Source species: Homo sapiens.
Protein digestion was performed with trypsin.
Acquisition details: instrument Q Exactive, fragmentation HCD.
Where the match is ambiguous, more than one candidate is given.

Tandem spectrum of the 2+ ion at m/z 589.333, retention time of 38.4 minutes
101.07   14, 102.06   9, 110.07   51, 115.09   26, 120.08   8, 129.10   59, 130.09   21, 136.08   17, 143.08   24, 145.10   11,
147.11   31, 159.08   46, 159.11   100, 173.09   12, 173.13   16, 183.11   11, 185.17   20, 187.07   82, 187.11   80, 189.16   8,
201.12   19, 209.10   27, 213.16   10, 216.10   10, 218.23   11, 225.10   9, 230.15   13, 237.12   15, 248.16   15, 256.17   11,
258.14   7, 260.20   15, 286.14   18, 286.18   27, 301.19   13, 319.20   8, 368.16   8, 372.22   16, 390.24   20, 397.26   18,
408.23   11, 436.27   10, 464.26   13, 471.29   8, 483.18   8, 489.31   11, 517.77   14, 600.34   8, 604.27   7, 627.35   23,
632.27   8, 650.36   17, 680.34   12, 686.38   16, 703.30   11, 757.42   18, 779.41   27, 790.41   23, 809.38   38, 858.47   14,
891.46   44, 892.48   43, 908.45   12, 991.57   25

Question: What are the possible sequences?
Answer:
1. SVVLEK(gg)NFK (prob. 0.99)

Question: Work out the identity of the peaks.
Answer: E immonium 102.06, F immonium 120.08, y1-H2O 129.10, y1-NH3 130.09, y1 147.11, a2 159.11, b2 187.11, b3 286.18, y3 408.23, y4 650.36, y5 779.41, y6 892.48, y7 991.57